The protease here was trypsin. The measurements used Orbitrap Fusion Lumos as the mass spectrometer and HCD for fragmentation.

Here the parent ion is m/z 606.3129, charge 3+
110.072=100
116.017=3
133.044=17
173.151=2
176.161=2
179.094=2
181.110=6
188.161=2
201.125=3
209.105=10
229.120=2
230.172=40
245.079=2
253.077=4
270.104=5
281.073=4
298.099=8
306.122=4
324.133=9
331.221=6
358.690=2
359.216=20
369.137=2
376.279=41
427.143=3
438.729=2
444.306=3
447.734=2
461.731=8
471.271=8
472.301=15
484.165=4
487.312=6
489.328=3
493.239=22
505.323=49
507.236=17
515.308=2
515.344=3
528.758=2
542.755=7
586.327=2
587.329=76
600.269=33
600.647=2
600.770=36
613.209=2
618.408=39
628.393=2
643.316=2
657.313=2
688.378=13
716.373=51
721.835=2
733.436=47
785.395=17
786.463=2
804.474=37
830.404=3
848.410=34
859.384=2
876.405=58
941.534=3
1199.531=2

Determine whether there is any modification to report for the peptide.
Yes. What should be reported: a TMT 6/10/11-plex tag on the N-terminus, carbamidomethylation on C5 and a TMT 6/10/11-plex tag on K11.

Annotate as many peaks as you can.
376.28,y1 +K(tmt)
505.32,y2 +E
618.41,y3 +I
733.44,y4 +D
804.47,y5 +A
941.53,y6 +H
471.27,y6²⁺
359.22,b1 +(tmt)-E
472.30,b2 +L
587.33,b3 +D
716.37,b4 +E
876.41,b5 +C(cam)
507.24,b6²⁺ +H
542.76,b7²⁺ +A
1199.53,b8 +D
600.27,b8²⁺
487.31,y2-H2O
786.46,y5-H2O
331.22,a1
444.31,a2
688.38,a4
848.41,a5
181.11,internal-HA-CO
201.13,internal-LD-CO
209.11,internal-HA
229.12,internal-LD
245.08,internal-DE
270.10,internal-C(cam)H-CO
298.10,internal-C(cam)H
324.13,internal-HAD
369.14,internal-C(cam)HA
427.14,internal-EC(cam)H
484.17,internal-C(cam)HAD
110.07,imm(H)
133.04,imm(C(cam))
230.17,cleaved tag
600.77,b8²⁺+i

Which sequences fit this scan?
#1 (tmt)-ELDEC(cam)HADIEK(tmt): confident

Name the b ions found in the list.
b1, b2, b3, b4, b5, b6, b7 and b8.